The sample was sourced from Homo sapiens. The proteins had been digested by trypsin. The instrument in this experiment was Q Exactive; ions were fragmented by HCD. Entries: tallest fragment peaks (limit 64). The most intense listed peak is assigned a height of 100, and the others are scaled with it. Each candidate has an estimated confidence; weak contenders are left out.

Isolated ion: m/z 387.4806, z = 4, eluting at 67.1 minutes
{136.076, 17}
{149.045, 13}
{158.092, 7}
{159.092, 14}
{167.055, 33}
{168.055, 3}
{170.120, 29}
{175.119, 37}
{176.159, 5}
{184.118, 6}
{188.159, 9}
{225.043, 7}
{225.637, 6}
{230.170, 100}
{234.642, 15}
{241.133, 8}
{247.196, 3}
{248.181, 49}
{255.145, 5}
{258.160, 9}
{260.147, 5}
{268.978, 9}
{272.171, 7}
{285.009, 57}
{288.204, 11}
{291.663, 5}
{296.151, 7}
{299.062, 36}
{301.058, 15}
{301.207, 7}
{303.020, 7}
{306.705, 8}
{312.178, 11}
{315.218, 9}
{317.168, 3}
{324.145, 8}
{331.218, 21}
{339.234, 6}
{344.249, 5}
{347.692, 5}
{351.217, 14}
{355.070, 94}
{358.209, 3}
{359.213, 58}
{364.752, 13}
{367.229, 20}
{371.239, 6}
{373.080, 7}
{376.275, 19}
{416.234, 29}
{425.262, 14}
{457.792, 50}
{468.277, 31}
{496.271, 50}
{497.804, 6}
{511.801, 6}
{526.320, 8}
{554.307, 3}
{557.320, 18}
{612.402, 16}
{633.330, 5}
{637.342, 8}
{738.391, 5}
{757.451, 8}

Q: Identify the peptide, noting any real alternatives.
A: (tmt)-EHHWVPRK(tmt) [near certain]

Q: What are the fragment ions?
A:
159.092 immonium W
230.170 whole tag
306.705 y3-NH3 2+
315.218 y3 2+
317.168 b3 2+
331.218 a1
351.217 y6 3+
359.213 b1
364.752 y4 2+
376.275 y1
457.792 y5 2+
468.277 a2
496.271 b2
526.320 y6 2+
612.402 y3-NH3
633.330 b3